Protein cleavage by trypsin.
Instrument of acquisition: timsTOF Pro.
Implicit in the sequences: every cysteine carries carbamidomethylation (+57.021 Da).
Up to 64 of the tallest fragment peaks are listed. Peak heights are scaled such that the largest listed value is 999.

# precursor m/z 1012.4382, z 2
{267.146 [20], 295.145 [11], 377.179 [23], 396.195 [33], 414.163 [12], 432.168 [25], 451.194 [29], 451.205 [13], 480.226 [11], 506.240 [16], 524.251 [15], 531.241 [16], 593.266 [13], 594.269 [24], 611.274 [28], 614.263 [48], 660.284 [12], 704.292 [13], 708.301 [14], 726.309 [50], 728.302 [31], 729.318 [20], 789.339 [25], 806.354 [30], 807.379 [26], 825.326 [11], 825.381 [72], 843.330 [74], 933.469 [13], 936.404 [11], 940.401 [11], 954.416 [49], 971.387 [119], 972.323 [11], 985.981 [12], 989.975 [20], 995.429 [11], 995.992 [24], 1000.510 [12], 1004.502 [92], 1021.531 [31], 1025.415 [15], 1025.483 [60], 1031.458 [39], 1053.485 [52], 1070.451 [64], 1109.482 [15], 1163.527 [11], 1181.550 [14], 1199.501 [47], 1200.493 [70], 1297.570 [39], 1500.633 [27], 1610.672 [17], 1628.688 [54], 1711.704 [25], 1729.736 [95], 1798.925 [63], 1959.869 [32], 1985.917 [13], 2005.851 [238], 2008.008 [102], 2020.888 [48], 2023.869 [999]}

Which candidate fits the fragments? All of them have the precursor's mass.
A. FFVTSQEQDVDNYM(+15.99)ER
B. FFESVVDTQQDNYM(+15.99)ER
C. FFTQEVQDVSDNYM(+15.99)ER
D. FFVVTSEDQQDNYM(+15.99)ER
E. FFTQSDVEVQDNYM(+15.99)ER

FFTQSDVEVQDNYM(+15.99)ER, option E.

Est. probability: 0.99
Peak identities: 267.146 [a_2] | 295.145 [b_2] | 396.195 [b_3] | 451.194 [y_3] | 506.240 [b_4-H2O] | 524.251 [b_4] | 593.266 [b_5-H2O] | 611.274 [b_5] | 614.263 [y_4] | 708.301 [b_6-H2O] | 726.309 [b_6] | 728.302 [y_5] | 807.379 [b_7-H2O] | 825.326 [y_6-H2O] | 825.381 [b_7] | 843.330 [y_6] | 936.404 [b_8-H2O] | 954.416 [b_8] | 971.387 [y_7] | 1053.485 [b_9] | 1070.451 [y_8] | 1163.527 [b_10-H2O] | 1181.550 [b_10] | 1199.501 [y_9] | 1500.633 [y_12] | 1610.672 [y_13-H2O] | 1628.688 [y_13] | 1711.704 [y_14-H2O] | 1729.736 [y_14] | 2023.869 [precursor]